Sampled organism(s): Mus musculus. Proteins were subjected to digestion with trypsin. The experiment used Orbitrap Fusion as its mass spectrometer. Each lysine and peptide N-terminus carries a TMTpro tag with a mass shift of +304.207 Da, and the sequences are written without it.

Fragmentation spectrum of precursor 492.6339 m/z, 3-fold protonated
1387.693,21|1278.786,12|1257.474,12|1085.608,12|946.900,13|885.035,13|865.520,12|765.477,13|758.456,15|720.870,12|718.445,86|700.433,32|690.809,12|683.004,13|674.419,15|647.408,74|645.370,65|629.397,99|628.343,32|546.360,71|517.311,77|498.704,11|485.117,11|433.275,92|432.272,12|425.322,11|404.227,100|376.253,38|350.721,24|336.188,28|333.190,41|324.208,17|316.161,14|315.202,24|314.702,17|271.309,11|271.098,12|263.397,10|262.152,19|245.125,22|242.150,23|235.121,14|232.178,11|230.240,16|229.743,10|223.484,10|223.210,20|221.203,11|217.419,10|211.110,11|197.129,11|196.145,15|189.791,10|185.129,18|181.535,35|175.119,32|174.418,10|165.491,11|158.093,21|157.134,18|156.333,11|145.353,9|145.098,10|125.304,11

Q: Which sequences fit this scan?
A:
1. AGLTALQLAASR - 99%

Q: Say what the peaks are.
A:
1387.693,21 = unknown|1278.786,12 = unknown|1257.474,12 = unknown|1085.608,12 = unknown|946.900,13 = unknown|885.035,13 = unknown|865.520,12 = unknown|765.477,13 = unknown|758.456,15 = y7|720.870,12 = unknown|718.445,86 = b5|700.433,32 = b5-H2O|690.809,12 = unknown|683.004,13 = unknown|674.419,15 = unknown|647.408,74 = b4|645.370,65 = y6|629.397,99 = b4-H2O|628.343,32 = y6-NH3|546.360,71 = b3|517.311,77 = y5|498.704,11 = unknown|485.117,11 = unknown|433.275,92 = b2|432.272,12 = unknown|425.322,11 = unknown|404.227,100 = y4|376.253,38 = b1|350.721,24 = unknown|336.188,28 = unknown|333.190,41 = y3|324.208,17 = unknown|316.161,14 = y3-NH3|315.202,24 = unknown|314.702,17 = unknown|271.309,11 = unknown|271.098,12 = unknown|263.397,10 = unknown|262.152,19 = y2|245.125,22 = y2-NH3|242.150,23 = int. LQ|235.121,14 = unknown|232.178,11 = unknown|230.240,16 = unknown|229.743,10 = unknown|223.484,10 = unknown|223.210,20 = unknown|221.203,11 = unknown|217.419,10 = unknown|211.110,11 = unknown|197.129,11 = unknown|196.145,15 = unknown|189.791,10 = unknown|185.129,18 = int. AL|181.535,35 = unknown|175.119,32 = y1|174.418,10 = unknown|165.491,11 = unknown|158.093,21 = y1-NH3|157.134,18 = int. AL-CO|156.333,11 = unknown|145.353,9 = unknown|145.098,10 = unknown|125.304,11 = unknown

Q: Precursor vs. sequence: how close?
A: With a calculated m/z of 492.6337, the error comes to +0.4 ppm.

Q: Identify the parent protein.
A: Ankyrin repeat domain-containing protein 63 (Ankrd63, A2ARS0), residues 153 to 164.

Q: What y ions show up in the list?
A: y1, y2, y3, y4, y5, y6 and y7.